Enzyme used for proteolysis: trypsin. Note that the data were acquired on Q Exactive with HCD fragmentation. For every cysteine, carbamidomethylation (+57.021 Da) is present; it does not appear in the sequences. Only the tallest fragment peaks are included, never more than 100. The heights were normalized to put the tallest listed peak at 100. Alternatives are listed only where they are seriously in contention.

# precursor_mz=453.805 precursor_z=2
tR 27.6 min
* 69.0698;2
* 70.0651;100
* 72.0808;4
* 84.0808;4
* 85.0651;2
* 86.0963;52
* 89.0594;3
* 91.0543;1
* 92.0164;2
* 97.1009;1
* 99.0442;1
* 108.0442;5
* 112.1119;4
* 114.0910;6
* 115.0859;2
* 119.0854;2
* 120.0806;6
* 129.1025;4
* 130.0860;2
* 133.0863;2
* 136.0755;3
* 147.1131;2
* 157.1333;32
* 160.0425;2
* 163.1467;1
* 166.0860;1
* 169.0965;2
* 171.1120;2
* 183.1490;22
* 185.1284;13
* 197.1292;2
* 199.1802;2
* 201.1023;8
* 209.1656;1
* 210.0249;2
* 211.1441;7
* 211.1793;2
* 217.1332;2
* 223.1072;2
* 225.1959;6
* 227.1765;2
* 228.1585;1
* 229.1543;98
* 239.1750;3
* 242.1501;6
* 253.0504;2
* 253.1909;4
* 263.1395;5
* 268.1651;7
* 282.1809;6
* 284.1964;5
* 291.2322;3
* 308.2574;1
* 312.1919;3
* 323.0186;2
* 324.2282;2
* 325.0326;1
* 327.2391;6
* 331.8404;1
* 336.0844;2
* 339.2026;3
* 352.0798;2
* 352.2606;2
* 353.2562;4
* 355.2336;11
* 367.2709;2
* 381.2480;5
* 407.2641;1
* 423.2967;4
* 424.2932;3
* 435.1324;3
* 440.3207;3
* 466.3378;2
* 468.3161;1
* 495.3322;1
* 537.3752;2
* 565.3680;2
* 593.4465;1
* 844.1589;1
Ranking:
1) AILGLPIPL (0.95)
Elemental formula: C45H79N9O10; Calculated monoisotopic mass: 905.5950 Da; Backbone bonds with an ion: 5 of 8; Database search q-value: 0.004; Observed mass: 905.595 Da; Cleavage: one end was not made by the enzyme
Peak labels: 70.0651 = immonium P, 86.0963 = immonium L/I, 114.0910 = y1-18, 157.1333 = a2, 171.1120 = internal LG, 185.1284 = b2, 199.1802 = internal IL-28, 211.1441 = y2-18, 227.1765 = internal IL, 229.1543 = y2, 268.1651 = internal GLP, 284.1964 = internal ILG, 324.2282 = y3-18, 327.2391 = a4, 355.2336 = b4, 381.2480 = internal LGLP, 440.3207 = a5, 468.3161 = b5, 537.3752 = a6, 565.3680 = b6